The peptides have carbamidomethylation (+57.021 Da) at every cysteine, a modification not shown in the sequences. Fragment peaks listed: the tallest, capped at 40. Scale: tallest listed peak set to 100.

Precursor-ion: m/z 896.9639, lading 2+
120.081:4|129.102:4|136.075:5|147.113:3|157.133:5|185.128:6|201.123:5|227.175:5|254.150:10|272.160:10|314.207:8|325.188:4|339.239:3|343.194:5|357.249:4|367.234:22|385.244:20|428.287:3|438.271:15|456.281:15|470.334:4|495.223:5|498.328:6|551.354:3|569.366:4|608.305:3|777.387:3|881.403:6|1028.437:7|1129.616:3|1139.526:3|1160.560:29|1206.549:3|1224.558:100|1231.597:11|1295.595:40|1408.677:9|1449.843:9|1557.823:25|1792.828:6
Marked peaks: y1+ 147.113; y4+ 495.223; y5+ 608.305; y8+ 881.403; y9+ 1028.437; y11+ 1224.558; y12+ 1295.595; y13+ 1408.677; b2+ 185.128; b3+ 272.160; b4+ 385.244; b5+ 498.328; b6+ 569.366; y1-H2O+ 129.102; y11-CH4SO+ 1160.560; y11-H2O+ 1206.549; y12-CH4SO+ 1231.597; b3-H2O+ 254.150; b4-H2O+ 367.234; b6-H2O+ 551.354; a2+ 157.133; a4+ 357.249; a5+ 470.334; int IS 201.123; int LL 227.175; int ISL 314.207
Assignment: AISLLAPVM(+15.99)GSEITCSK (very strong)
Molecular formula: C76H133N19O26S2
Theoretical neutral mass: 1791.9111 Da
Precursor mass error: +1.2 ppm
Intensity explained: 76%
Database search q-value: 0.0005
Measured neutral mass: 1791.913 Da

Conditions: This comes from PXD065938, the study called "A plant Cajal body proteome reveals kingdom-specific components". Species sampled: Nicotiana benthamiana. Experimental condition: material: leaf nuclear fractions and isolated Cajal bodies; extract: fluorescence-activated sorted nuclei and particles, crosslink reversed; method: label-free, Orbitrap Exploris 480, top20 HCD; pooled peak list. Protease used: trypsin. Fragments with a clear isotope pattern were recalculated as singly charged ions.